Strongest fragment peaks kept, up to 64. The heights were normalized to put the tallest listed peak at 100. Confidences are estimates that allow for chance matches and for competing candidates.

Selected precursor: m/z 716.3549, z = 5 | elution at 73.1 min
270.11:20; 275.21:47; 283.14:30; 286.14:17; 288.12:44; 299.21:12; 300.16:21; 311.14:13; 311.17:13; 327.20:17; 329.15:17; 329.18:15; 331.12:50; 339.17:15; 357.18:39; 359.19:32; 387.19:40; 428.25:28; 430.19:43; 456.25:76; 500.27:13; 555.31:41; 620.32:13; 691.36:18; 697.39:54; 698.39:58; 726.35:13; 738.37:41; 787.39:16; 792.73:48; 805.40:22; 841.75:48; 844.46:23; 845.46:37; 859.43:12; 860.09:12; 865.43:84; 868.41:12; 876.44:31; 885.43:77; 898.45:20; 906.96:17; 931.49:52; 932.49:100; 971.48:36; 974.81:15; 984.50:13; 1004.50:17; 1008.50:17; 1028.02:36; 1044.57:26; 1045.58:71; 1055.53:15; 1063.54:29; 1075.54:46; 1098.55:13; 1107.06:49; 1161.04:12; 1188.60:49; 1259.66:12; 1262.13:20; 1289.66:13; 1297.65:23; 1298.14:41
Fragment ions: 275.21 (y2); 620.32 (y5); 691.36 (y6); 805.40 (y7); 876.44 (y8); 1004.50 (y9); 1075.54 (y10); 906.96 (y16(2+)); 971.48 (y17(2+)); 1028.02 (y18(2+)); 1063.54 (y19(2+)); 1107.06 (y20(2+)); 738.37 (y20(3+)); 1188.60 (y21(2+)); 792.73 (y21(3+)); 1262.13 (y22(2+)); 841.75 (y22(3+)); 1297.65 (y23(2+)); 865.43 (y23(3+)); 898.45 (y24(3+)); 974.81 (y26(3+)); 1008.50 (y27(3+)); 300.16 (b3); 357.18 (b4); 456.25 (b5); 555.31 (b6); 885.43 (b9); 984.50 (b10); 1055.53 (b11); 787.39 (y7-H2O); 1098.55 (y20-NH3(2+)); 339.17 (b4-H2O); 868.41 (b9-NH3); 329.18 (a4); 428.25 (a5); 286.14 (int DVA); 327.20 (int AGVV); 329.15 (int NDV); 331.12 (int TND); 430.19 (int VTND); 1298.14 (y23(2+) M+1)
Sequence: VEAGVVTNDVAFYSALEEEKHTIAQANAETDKK
Certainty: 0.90
PTMs: none
Formula: C155H245N41O56
Calculated mass: 3576.7584 Da
Precursor error: -5.7 ppm
Source protein: DNA-directed RNA polymerase subunit beta (rpoB, Q1D7U3)
Residues: 616-648
Protein's organism: Myxococcus xanthus
Likely co-fragmented peptide: ATDVLSFPAGDLPK/2 at m/z 715.88, with 288.12 (b3); 387.19 (b4); 500.27 (b5); 697.39 (y7); 844.46 (y8); 931.49 (y9); 1044.57 (y10)

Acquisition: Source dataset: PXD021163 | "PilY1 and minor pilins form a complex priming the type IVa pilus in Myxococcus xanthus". Taxonomy: Myxococcus xanthus DK 1622. Experimental condition: strain: DK1622 derivative. The protease used was trypsin. Instrument of acquisition: Q Exactive.